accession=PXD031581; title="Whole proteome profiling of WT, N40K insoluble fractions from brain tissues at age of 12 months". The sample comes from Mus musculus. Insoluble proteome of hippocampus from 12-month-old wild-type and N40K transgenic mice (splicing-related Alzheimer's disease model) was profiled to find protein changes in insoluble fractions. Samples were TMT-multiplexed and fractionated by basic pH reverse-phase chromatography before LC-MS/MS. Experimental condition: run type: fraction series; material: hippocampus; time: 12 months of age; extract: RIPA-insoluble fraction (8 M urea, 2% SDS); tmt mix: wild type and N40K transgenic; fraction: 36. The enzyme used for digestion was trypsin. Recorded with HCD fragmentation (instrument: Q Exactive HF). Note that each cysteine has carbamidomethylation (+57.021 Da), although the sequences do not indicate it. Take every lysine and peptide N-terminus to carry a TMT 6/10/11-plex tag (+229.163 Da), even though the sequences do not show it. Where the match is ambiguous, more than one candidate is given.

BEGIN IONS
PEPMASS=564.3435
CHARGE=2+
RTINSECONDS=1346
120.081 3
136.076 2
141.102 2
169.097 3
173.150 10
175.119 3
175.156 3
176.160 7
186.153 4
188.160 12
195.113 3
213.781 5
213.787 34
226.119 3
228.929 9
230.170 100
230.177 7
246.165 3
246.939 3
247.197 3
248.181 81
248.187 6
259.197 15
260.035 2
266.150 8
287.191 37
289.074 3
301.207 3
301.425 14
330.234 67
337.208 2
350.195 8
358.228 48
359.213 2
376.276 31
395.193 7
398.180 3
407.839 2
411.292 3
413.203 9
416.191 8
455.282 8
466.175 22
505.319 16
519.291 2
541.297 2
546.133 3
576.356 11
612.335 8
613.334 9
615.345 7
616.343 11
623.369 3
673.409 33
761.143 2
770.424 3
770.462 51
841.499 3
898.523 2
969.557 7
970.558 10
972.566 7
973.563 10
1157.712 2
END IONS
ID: GAPPAEK, probability 99%
Modified residues: only the fixed ones
Elemental formula: C45[13C]8H88N10[15N]2O14
Share of listed intensity explained: 55%
Cleavages seen: 6 of 6
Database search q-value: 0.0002
Protein match: Guanine nucleotide-exchange factor SEC12 (Preb, Q9WUQ2)
Residues the ladder does not order: none
Peak assignments: 141.102 = int AP-CO; 169.097 = int AP; 195.113 = int PP; 230.170 = intact tag; 259.197 = a1; 266.150 = int APP; 287.191 = b1; 330.234 = a2; 337.208 = y4²⁺; 358.228 = b2; 376.276 = y1; 395.193 = int PPAE; 455.282 = b3; 505.319 = y2; 576.356 = y3; 623.369 = b5; 673.409 = y4; 770.462 = y5; 841.499 = y6